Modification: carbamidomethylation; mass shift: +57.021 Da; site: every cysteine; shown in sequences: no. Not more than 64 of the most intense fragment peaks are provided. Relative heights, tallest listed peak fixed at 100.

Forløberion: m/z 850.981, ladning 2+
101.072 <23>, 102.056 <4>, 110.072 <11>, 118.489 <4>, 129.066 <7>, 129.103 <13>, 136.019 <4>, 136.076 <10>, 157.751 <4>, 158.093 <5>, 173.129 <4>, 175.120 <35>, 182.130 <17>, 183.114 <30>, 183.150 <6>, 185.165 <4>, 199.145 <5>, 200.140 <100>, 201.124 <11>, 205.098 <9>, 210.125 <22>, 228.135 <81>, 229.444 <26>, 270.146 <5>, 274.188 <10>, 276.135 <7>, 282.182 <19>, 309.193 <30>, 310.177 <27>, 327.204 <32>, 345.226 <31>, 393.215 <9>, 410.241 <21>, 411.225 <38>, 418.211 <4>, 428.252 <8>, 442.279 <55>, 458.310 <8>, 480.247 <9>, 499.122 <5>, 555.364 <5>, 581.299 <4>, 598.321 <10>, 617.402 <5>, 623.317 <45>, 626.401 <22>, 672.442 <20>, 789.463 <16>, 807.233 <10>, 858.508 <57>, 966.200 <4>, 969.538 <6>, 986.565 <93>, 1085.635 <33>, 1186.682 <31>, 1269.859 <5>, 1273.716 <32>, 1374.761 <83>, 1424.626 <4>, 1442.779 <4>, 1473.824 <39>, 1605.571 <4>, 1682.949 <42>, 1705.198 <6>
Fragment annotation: 200.140 = a2+, 986.565 = y9+, 1374.761 = y13+, 228.135 = b2+, 858.508 = y8+, 1473.824 = y14+, 411.225 = b4-NH3+, 175.120 = y1+, 1085.635 = y10+, 1273.716 = y12+, 327.204 = b3+, 345.226 = y3+, 1186.682 = y11+, 183.114 = int(VT-H2O), 309.193 = b3-H2O+, 310.177 = b3-NH3+, 101.072 = a1+, 210.125 = b2-H2O+, 410.241 = b4-H2O+, 672.442 = y6+, 201.124 = int(VT), 598.321 = b6-H2O+, 274.188 = y2+, 458.310 = y4+, 428.252 = b4+, 969.538 = y9-NH3+, 199.145 = int(VV), 158.093 = y1-NH3+, 102.056 = Imm-E, 173.129 = int(VT-CO)
Peptide: QVVTSTVQGETLLAVR
Probability correct: 99%
Molecular formula: C73H129N21O25
Explained intensity: 70%
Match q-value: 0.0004
Residues whose order the peaks leave open: Q1-V2, G9-E10, T11-L12

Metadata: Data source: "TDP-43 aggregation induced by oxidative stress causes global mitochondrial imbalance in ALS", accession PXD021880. The origin of the sample is Mus musculus. Peptides were produced with trypsin as the protease. MS/MS acquired on Q Exactive HF. The software merged each recognised isotope cluster into one peak at charge 1.